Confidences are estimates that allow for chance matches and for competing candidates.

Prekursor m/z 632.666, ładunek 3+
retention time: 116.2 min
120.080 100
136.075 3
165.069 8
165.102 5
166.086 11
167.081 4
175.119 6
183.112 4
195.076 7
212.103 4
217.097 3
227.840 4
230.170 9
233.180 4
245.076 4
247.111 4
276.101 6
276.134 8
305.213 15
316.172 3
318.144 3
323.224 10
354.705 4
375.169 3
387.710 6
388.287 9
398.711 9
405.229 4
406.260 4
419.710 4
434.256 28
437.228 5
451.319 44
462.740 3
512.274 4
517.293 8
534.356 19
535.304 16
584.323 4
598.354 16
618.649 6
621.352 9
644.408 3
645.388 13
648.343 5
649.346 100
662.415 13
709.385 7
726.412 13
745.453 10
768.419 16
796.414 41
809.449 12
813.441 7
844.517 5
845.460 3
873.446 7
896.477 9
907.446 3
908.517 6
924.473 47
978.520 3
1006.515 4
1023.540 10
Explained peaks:
ion	m/z
b3	649.346
imm(F)	120.080
b5	924.473
y1	451.319
b4	796.414
b1	434.256
y2-CH4SO	534.356
y2	598.354
a4	768.419
b2	535.304
cleaved tag	305.213
y3-CH4SO	662.415
y3	726.412
y4-CH4SO	809.449
b6	1023.540
a5	896.477
a3	621.352
internal FQ	276.134
b2-H2O	517.293
y3-NH3	709.385
y4	873.446
y5-CH4SO	908.517
internal M[+15.9949]Q	276.101
y4^2	437.228
y4-CH4SO^2	405.229
a1	406.260
b6-NH3	1006.515
internal VM[+15.9949]	247.111
b5-NH3	907.446
internal QVM[+15.9949]	375.169
Candidate: [+304.2071]-ETNFQVM[+15.9949]QM[+15.9949]K[+304.2071], 99%
Chemical formula: C69[13C]14H136N16[15N]4O25S2 | Calculated mass: 1894.9778 Da | Share of listed intensity explained: 75% | Cleavages seen: 9 of 9 | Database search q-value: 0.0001 | From protein: Cytoskeleton-associated protein 5 (CKAP5, Q14008) | Location: 652-661 | Taxon: Homo sapiens | Order not fixed by the main ion series: none

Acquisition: The sample derives from Homo sapiens. The study identifies TBK1 phosphorylation targets linked to ALS/FTD by comparing isogenic induced pluripotent stem cell lines with different TBK1 genotypes, both as proliferating stem cells and as induced excitatory neurons. Samples were multiplexed with TMTpro 18-plex labels and analysed by phosphoproteomics normalised to protein abundance. The sample: method: TMTpro 18-plex, Orbitrap HCD MS2. The peptides result from digestion with trypsin. Precursors were fragmented using HCD.